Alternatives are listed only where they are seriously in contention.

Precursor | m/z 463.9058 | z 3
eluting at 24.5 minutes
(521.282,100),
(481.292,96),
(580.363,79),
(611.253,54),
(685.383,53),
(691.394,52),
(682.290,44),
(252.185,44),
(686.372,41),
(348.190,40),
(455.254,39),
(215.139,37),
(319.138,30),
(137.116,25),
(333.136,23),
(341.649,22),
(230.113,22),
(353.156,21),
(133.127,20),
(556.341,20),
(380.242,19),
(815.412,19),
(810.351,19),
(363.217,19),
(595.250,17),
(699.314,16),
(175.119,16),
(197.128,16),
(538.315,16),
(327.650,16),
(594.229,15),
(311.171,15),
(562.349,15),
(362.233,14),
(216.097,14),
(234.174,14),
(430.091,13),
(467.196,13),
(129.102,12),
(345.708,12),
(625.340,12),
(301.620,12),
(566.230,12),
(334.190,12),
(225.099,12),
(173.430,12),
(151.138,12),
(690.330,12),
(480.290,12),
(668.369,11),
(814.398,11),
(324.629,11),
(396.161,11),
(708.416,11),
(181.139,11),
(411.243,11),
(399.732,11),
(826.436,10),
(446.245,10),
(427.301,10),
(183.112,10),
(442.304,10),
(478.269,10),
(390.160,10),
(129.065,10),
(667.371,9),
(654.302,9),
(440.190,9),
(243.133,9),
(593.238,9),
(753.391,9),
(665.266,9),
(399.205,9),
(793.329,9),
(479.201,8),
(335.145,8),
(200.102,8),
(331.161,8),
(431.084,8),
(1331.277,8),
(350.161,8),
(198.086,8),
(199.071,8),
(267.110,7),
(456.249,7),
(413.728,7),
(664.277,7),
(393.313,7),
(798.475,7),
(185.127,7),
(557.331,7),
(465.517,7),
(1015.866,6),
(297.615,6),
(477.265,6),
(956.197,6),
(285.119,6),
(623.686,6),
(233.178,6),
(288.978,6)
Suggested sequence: SQHSGNAQVTQTK[+4.0251] - 0.99
Molecular formula: C55H88[2H]4N20O22; Calculated monoisotopic mass: 1388.6946 Da; Mass error: +0.7 ppm; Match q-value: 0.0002; From protein: ATP-dependent RNA helicase DDX1 (DDX1, Q92499); Residues: 269-281; Protein's organism: Homo sapiens
Ions assigned: y1 151.138, y2 252.185, y3 380.242, y4 481.292, y5 580.363, y6 708.416, b2 216.097, b3 353.156, b4 440.190, b6 611.253, b7 682.290, b7++ 341.649, b8 810.351, y1-H2O 133.127, y2-H2O 234.174, y3-H2O 362.233, y3-NH3 363.217, y5-H2O 562.349, y6-NH3 691.394, y6-H2O++ 345.708, b2-H2O 198.086, b2-NH3 199.071, b3-H2O 335.145, b5-H2O 479.201, b6-H2O 593.238, b6-NH3 594.229, b6-NH3++ 297.615, b7-H2O 664.277, b7-NH3 665.266, b7-NH3++ 333.136, b8-NH3 793.329, int TQT 331.161, int HSGN 396.161

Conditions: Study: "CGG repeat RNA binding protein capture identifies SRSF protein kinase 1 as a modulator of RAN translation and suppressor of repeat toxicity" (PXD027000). The sample is from Homo sapiens. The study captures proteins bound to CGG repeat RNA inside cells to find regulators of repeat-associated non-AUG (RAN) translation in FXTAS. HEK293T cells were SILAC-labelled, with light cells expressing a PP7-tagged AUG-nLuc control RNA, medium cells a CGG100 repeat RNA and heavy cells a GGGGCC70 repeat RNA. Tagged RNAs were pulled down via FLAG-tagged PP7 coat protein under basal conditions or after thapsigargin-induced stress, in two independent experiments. Sample details: strain: HEK293T; material: cells; extract: FLAG pull-down of PP7-tagged RNA. The peptides result from digestion with trypsin. Fragmentation was carried out by HCD, with Orbitrap Fusion as the instrument.